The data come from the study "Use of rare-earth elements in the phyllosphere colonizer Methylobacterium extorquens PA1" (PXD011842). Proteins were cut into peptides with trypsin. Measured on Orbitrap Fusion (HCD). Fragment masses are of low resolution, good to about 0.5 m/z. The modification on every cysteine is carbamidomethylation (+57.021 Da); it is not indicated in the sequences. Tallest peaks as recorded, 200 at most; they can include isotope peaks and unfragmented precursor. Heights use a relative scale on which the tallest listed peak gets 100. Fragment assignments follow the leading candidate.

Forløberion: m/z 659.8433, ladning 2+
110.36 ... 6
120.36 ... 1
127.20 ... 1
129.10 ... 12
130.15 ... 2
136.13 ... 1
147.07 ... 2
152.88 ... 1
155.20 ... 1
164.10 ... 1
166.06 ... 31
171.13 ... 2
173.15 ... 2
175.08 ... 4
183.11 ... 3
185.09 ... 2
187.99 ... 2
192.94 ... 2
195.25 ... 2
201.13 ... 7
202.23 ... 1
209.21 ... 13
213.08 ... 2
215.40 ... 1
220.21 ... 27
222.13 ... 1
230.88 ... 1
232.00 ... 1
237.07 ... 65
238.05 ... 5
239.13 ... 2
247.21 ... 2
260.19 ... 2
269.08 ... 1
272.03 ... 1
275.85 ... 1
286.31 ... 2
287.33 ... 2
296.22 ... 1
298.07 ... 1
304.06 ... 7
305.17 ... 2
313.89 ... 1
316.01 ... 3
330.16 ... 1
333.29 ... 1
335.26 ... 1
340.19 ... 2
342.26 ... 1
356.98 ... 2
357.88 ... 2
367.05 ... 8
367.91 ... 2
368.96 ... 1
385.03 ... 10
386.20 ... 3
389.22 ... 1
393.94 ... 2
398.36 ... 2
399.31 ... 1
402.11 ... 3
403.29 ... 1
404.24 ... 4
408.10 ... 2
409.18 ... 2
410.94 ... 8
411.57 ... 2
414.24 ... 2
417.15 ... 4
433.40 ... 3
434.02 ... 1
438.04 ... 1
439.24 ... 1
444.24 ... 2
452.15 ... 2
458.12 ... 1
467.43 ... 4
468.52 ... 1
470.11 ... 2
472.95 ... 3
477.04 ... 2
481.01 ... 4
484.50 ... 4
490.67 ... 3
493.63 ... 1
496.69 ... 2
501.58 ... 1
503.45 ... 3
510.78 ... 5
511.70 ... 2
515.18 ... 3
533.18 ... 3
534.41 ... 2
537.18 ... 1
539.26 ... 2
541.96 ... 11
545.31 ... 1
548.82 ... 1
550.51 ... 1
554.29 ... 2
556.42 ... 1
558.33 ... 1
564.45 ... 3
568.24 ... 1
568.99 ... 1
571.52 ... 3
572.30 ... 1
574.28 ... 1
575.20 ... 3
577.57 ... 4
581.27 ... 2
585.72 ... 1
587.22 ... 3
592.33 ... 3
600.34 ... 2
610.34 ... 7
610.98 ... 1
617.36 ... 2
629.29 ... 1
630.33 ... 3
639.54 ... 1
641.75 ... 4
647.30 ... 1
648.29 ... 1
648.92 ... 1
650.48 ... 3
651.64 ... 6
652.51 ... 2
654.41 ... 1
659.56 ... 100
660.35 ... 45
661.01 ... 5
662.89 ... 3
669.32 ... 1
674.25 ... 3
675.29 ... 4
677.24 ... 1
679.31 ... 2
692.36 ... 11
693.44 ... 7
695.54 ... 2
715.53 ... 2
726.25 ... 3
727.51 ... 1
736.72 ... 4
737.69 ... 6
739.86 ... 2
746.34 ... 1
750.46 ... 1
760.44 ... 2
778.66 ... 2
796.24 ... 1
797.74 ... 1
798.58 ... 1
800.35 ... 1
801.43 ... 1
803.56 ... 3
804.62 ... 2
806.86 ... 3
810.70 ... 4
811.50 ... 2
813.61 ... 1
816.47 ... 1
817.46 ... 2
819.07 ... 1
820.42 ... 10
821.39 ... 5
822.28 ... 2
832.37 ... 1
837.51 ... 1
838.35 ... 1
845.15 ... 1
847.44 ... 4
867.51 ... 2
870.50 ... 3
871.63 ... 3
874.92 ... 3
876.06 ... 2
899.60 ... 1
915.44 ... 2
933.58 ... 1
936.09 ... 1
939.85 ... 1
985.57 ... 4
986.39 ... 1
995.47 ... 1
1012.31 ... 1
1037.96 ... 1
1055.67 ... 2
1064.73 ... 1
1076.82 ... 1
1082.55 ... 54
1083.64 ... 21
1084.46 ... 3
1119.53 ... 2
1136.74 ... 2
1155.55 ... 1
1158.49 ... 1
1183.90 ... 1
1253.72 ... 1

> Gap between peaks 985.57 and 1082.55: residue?
The two peaks differ by 96.98; this matches proline (P), residue mass 97.05.

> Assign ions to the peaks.
147.07 is y1 +K, 404.24 is y4 +ASV, 503.45 is y5 +V, 870.50 is y8 +GFY, 985.57 is y9 +D, 1082.55 is y10 +P, 541.96 is y10²⁺, 610.34 is y11²⁺ +H, 237.07 is b2 +VH, 915.44 is b8, 129.10 is y1-H2O, 209.21 is a2, 651.64 is precursor-NH3²⁺, 110.36 is imm H, 136.13 is imm Y, 1083.64 is y10 M+1

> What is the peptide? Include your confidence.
{"VHPDGFYVASVK": "confident"}